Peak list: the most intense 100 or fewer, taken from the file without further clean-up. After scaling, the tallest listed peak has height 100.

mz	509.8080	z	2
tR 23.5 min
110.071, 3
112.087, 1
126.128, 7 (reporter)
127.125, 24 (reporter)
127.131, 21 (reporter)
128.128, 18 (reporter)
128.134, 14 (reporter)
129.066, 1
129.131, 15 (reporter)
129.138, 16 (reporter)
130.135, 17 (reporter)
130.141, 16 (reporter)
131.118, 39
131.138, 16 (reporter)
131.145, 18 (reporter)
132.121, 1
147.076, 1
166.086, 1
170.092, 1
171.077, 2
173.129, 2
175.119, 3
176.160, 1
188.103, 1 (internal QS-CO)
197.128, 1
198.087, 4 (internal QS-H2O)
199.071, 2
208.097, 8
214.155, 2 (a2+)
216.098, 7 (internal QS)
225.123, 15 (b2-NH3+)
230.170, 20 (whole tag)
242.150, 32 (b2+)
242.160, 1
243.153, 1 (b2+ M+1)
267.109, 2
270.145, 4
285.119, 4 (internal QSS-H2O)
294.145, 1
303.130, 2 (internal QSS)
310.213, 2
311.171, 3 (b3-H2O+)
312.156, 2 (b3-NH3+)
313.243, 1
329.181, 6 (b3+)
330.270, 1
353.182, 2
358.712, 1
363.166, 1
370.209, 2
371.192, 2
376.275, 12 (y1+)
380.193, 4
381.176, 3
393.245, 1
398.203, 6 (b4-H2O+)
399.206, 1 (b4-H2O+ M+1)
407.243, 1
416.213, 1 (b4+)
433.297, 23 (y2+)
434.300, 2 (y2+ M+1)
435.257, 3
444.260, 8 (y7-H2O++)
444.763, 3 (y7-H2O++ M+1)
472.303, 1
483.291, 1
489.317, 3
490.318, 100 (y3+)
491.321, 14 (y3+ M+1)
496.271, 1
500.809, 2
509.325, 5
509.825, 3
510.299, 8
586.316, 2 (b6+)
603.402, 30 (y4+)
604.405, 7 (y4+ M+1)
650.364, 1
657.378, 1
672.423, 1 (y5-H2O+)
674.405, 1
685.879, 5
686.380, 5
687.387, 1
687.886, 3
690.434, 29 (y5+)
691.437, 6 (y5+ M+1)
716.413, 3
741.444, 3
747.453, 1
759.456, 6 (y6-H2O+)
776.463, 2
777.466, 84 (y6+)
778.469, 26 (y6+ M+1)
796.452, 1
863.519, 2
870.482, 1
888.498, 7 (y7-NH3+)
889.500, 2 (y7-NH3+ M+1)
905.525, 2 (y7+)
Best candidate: IQSSLGGK[+229.1629] (99%)
Mods: a TMT 6/10/11-plex tag on K8
Precursor error: -0.7 ppm
Cleavages seen: 7 of 7
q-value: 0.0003
Protein: Long-chain-fatty-acid--CoA ligase 1 (Acsl1, P41216)
Location: 421-428
Species: Mus musculus
Neutral mass: 1017.601 Da

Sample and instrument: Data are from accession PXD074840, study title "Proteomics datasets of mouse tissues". Sample species: Mus musculus. Recorded for this sample: strain: C57BL/6N; sex: male and female mixed in TMT set. The digest was prepared with trypsin. MS/MS on Orbitrap Exploris 240, fragmentation by HCD.